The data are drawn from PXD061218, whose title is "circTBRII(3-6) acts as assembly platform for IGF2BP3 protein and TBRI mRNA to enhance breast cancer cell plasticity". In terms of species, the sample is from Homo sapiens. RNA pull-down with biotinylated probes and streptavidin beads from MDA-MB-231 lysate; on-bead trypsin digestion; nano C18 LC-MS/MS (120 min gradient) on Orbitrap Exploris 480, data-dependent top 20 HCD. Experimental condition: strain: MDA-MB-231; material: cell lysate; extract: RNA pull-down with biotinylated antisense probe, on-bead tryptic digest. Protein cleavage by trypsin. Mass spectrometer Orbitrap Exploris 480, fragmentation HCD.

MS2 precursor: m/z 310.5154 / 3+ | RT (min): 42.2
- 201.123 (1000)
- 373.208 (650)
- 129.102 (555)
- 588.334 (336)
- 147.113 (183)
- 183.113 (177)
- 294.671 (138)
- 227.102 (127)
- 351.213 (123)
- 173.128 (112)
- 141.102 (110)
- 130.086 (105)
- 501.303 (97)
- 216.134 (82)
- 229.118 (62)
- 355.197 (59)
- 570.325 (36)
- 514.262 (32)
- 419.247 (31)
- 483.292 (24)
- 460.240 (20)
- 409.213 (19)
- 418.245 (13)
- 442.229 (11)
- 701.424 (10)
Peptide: DLLSKPEK
Est. probability: 99%
Formula: C41H72N10O14
Bond coverage: 5 of 7
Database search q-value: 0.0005
Species: Homo sapiens
Peaks accounted for:
- y1-H2O, 129.102
- y1-NH3, 130.086
- y1, 147.113
- a2, 201.123
- int. SK, 216.134
- int. PE, 227.102
- b2, 229.118
- y5 2+, 294.671
- y6 2+, 351.213
- y3-H2O, 355.197
- y3, 373.208
- int. SKPE, 442.229
- y4-H2O, 483.292
- y4, 501.303
- y5-H2O, 570.325
- y5, 588.334
- y6, 701.424